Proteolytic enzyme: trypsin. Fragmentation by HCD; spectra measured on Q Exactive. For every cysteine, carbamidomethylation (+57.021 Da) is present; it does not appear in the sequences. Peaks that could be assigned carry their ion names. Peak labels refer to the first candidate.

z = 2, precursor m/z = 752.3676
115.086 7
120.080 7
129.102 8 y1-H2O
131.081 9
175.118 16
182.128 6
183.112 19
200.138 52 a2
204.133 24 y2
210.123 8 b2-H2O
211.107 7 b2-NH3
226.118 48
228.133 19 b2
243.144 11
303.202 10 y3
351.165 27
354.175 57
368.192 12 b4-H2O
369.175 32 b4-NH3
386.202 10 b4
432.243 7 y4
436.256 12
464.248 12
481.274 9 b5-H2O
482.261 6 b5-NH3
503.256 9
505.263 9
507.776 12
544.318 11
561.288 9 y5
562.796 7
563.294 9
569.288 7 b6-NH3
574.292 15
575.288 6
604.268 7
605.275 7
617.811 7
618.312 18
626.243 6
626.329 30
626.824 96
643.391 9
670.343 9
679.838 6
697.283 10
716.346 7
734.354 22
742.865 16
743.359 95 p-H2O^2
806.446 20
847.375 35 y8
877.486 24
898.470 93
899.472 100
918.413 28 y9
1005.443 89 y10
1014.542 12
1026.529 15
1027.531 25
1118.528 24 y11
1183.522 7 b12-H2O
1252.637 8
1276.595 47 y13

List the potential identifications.
QVGTISAGNDEEVGK
Confidence in the match: very strong, 99%
Next best: none

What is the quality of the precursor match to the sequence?
The error is -0.4 ppm, given a calculated m/z of 752.3679.